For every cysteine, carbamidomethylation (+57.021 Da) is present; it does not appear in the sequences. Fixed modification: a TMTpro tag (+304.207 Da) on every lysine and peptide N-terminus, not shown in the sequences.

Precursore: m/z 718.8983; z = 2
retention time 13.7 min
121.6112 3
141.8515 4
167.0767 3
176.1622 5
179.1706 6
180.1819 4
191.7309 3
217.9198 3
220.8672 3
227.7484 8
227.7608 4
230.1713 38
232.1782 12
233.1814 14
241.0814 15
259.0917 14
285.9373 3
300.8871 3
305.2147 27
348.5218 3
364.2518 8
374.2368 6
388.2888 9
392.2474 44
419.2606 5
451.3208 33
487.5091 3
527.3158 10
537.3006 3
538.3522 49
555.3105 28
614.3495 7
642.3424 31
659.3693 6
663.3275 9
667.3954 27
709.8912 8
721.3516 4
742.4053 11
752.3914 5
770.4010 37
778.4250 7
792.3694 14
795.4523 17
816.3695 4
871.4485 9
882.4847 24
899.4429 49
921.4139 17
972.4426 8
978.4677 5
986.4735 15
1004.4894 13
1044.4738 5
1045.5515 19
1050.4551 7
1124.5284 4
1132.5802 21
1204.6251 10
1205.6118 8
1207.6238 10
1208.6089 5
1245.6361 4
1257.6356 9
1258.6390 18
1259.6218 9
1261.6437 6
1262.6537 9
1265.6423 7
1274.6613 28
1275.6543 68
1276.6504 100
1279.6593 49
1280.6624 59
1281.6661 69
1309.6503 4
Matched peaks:
538.3522 y2
899.4429 b5
392.2474 b1
770.4010 b4
451.3208 y1
642.3424 b3
555.3105 b2
667.3954 y3
305.2147 cleaved tag
882.4847 y5
1045.5515 y6
795.4523 y4
986.4735 b6
742.4053 a4
527.3158 a2
871.4485 a5
709.8912 precursor-H2O²⁺
364.2518 a1
778.4250 y4-NH3
614.3495 a3
752.3914 b4-H2O
537.3006 b2-H2O
ID: SYSQESK
Posterior probability: 0.99
PTMs: only the fixed ones
Backbone bonds with an ion: 6 of 6
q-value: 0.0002
Protein match: G-rich sequence factor 1 (GRSF1, Q12849)
Position in protein: 116-122
Species: Homo sapiens
Precursor neutral mass: 1435.782 Da

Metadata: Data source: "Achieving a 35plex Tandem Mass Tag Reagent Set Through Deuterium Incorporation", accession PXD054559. Sample species: Homo sapiens. Conditions of this sample: material: cells. Digestion enzyme: trypsin. Peptide fragmentation: HCD.